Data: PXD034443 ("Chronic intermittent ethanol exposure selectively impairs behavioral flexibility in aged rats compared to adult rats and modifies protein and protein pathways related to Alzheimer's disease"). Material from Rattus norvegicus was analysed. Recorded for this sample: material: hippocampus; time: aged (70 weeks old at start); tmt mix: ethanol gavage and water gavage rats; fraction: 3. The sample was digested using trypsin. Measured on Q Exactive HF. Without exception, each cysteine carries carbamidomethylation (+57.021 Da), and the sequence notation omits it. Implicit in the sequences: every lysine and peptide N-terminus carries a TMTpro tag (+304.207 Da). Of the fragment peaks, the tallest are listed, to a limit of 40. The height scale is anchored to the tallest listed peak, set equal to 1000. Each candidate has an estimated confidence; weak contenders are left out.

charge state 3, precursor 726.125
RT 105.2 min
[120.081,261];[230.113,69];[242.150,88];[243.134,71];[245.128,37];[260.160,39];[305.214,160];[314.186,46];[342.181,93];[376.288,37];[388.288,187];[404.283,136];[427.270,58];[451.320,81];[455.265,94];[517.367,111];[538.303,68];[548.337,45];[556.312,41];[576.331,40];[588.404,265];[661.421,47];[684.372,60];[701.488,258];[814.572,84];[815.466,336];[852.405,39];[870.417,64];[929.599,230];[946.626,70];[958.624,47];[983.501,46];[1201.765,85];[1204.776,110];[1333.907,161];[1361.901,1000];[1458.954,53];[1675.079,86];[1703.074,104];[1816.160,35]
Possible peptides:
1) VLALLDKPPFLTQL, secure
PTMs: only the fixed ones
Calculated monoisotopic mass: 2175.3528 Da
Explained intensity: 81%
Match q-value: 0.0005
Source protein: Protein kinase C alpha type (Prkca, P05696)
Protein positions: 390-403
Specificity: one end was not made by the enzyme
Order taken from the database: P9-F10, Q13-L14
Peak identities: y(2) at 260.160, y(7) at 815.466, b(1) at 404.283, b(2) at 517.367, b(3) at 588.404, b(4) at 701.488, b(5) at 814.572, b(6) at 929.599, b(7) at 1361.901, b(8) at 1458.954, b(10) at 1703.074, b(11) at 1816.160, y(2)-H2O at 242.150, y(2)-NH3 at 243.134, a(1) at 376.288, a(7) at 1333.907, a(10) at 1675.079, TQ internal at 230.113, PF internal at 245.128, PPF internal at 342.181, PPFL internal at 455.265, DK internal at 548.337, PPFLT internal at 556.312, LDK internal at 661.421, PPFLTQ internal at 684.372, immonium F at 120.081, whole tag at 305.214